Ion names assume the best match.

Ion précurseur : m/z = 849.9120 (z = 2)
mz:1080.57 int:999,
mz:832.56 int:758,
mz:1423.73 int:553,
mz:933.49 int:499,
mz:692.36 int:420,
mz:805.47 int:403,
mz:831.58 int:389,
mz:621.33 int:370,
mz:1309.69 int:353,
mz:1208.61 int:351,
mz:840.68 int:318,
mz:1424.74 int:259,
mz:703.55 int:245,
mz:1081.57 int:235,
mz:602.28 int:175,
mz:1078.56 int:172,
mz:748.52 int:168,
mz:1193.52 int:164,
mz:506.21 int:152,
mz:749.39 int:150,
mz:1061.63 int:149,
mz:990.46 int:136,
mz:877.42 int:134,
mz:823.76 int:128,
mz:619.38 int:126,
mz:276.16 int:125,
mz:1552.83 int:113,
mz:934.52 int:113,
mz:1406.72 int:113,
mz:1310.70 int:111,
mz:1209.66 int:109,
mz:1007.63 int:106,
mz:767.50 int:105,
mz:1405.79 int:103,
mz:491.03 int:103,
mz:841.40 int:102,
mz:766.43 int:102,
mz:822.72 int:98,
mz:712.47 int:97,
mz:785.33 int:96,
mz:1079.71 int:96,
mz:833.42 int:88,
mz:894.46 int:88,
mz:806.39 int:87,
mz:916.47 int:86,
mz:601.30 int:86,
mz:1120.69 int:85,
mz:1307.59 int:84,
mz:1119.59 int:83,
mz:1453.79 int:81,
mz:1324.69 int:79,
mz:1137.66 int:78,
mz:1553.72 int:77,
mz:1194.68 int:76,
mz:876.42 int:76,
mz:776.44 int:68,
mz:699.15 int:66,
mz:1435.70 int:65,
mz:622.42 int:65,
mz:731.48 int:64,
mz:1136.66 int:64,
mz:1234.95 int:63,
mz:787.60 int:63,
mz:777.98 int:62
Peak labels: y4 (506.21), y5 (621.33), y6 (692.36), y7 (805.47), y8 (933.49), y9 (1080.57), y10 (1208.61), y11 (1309.69), y12 (1423.73), y12++ (712.47), y13++ (776.44), b2 (276.16), b5 (619.38), b6 (766.43), b7 (894.46), b8 (1007.63), b9 (1078.56), b10 (1193.52), b11 (1324.69), b12 (1453.79), b13 (1552.83), y7-H2O (787.60), y8-NH3 (916.47), y12-H2O (1405.79), y12-NH3 (1406.72), y12-H2O++ (703.55), y13-H2O++ (767.50), b5-H2O (601.30), b5-NH3 (602.28), b7-H2O (876.42), b7-NH3 (877.42), b8-NH3 (990.46), b9-NH3 (1061.63), b11-NH3 (1307.59), b12-H2O (1435.70), prec-H2O++ (840.68), y5 isotope (622.42), y7 isotope (806.39), y8 isotope (934.52), b9 isotope (1079.71), y9 isotope (1081.57), b10 isotope (1194.68), y10 isotope (1209.66), y11 isotope (1310.70), y12 isotope (1424.74), b13 isotope (1553.72)
Call: FQNTQFQLADMEVK, confident, 99%
Modified residues: none
Chemical formula: C75H115N19O24S
Theoretical neutral mass: 1697.8083 Da
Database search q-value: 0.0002
Protein: Butyryl-CoA dehydrogenase (bcd2, Q18AQ1)
Protein positions: 277-290

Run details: The sample was taken from Clostridioides difficile 630. Sample conditions: strain: 630Δerm; material: cells; extract: cytosolic protein fraction; medium: brain heart infusion (BHI) complex medium; time: late exponential phase; internal standard: 15N-labelled cells grown on 15N-CDCM. Digestion was done with trypsin. Measured on LTQ Orbitrap Velos (CID). MS2 resolution: low (0.5 m/z tolerance).